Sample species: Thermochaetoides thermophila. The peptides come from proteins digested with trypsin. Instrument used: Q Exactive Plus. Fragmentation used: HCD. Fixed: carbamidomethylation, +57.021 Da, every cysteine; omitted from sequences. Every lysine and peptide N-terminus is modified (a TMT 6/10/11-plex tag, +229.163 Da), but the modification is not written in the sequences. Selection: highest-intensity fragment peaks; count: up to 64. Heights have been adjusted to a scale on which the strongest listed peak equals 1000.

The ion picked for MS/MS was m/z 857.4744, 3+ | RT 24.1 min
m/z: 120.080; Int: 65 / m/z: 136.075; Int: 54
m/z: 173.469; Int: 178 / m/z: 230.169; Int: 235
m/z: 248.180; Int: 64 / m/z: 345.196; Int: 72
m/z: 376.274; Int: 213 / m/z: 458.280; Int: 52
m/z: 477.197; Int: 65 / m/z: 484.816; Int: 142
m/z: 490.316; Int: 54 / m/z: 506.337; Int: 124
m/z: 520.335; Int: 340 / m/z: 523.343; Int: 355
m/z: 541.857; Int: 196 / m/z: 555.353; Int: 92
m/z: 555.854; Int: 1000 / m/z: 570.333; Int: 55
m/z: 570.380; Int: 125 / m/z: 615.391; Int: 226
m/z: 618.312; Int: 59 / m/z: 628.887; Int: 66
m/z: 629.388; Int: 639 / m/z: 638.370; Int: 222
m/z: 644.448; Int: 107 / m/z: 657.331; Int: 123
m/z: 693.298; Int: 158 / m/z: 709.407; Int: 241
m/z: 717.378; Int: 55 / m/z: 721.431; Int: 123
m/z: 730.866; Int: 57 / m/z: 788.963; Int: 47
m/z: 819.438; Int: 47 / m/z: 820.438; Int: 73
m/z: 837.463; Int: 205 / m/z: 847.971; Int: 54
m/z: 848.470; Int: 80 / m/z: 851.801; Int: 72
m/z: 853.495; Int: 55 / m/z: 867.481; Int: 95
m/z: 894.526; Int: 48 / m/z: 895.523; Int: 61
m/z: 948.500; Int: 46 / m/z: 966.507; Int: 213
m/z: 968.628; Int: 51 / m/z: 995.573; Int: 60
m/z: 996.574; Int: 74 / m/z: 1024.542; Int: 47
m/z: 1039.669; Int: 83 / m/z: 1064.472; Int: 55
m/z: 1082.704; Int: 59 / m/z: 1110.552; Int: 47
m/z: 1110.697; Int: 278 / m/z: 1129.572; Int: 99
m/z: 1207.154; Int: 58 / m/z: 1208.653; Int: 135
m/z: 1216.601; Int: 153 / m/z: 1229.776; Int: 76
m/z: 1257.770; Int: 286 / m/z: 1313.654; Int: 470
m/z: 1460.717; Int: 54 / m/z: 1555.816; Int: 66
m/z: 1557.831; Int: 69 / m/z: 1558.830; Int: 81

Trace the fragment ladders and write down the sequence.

Precursor neutral mass is 2569.401 Da (m/z 857.4744, charge state 3+).

Reading from the C-terminal end, the y series starts at water plus a proton (19.018):
y1 376.274: +357.256 = K(+229.16)
y2 523.343: +147.069 = F
y3 638.370: +115.027 = D
y4 709.407: +71.037 = A
y5 837.463: +128.056 = Q
y6 966.507: +129.044 = E
y7 1129.572: +163.065 = Y
y8 1216.601: +87.029 = S
y9 1313.654: +97.053 = P
y10 1460.717: +147.063 = F
Intact peptide (MH+) less the final y ion: 1109.69 = unidentified residues

b series, read from the N-terminus, beginning at a proton (1.007):
b2 644.448: +643.441 = a gap that could be G + K(+229.16), after taking off the terminal +229.16
b? 968.628: +324.180 = unidentified residues
b? 1039.669: +71.041 = A
b? 1110.697: +71.028 = A
b? 1257.770: +147.073 = F

So far the sequence reads [gap 643.441][gap 324.180]AAFPSYEQADFK, with masses in place of the unread parts.

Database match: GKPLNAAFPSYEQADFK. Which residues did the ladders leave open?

Gap 643.441 -> (+229.16)-GK(+229.16) (643.442)
Gap 324.180 -> PLN (324.180)
Peptide mass: 2569.415 Da (calculated).

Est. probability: 99%
Peak annotations: 120.080 immonium F | 136.075 immonium Y | 230.169 intact tag | 376.274 y1 | 477.197 internal-PSYE | 484.816 b5(2+) | 520.335 b6(2+) | 523.343 y2 | 555.854 b7(2+) | 629.388 b8(2+) | 638.370 y3 | 644.448 b2 | 657.331 y9(2+) | 709.407 y4 | 721.431 b10(2+) | 730.866 y10(2+) | 820.438 y5-NH3 | 837.463 y5 | 851.801 precursor-NH3(3+) | 867.481 b12(2+) | 948.500 y6-H2O | 966.507 y6 | 968.628 b5 | 1024.542 b15(2+) | 1039.669 b6 | 1082.704 a7 | 1110.697 b7 | 1129.572 y7 | 1216.601 y8 | 1229.776 a8 | 1257.770 b8 | 1313.654 y9 | 1460.717 y10